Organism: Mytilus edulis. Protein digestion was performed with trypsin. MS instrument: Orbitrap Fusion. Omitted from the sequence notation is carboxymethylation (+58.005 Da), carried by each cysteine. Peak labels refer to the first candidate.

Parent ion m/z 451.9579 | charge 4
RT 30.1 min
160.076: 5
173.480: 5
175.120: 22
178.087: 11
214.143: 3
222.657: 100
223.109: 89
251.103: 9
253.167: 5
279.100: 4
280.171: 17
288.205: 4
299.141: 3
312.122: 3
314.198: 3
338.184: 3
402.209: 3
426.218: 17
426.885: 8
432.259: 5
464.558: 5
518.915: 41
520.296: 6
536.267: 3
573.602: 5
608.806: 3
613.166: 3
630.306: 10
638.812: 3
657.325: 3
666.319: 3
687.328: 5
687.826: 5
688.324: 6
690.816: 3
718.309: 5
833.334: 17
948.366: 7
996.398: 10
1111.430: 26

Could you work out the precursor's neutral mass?
1803.802 Da, where the mass equals 4 times (m/z − 1.00728).

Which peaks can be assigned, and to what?
175.120: y1 +R | 222.657: y3 2+ +IR | 280.171: y4 2+ +D | 402.209: y6 2+ +EN[Deamidated] | 638.812: y10 2+ | 426.218: y10 3+ | 464.558: y11 3+ +D | 518.915: y12 3+ +Y | 251.103: b2 +SY | 314.198: y2-NH3 | 214.143: y3-NH3 2+ | 657.325: y5-NH3 | 536.267: y8-NH3 2+ | 630.306: y10-NH3 2+ | 687.328: y11-H2O 2+ | 687.826: y11-NH3 2+ | 223.109: a2 | 279.100: int. YD | 688.324: y11-NH3 2+ isotope

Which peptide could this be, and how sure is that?
SYYDTSREEN[Deamidated]DIRR - 98%

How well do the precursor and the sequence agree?
Against the calculated m/z of 451.9579, the error is +0.1 ppm.

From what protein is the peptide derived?
Uncharacterized protein (MEDL_7520, A0A8S3QCA1), residues 78 to 91; number of other genes with the same peptide: 1.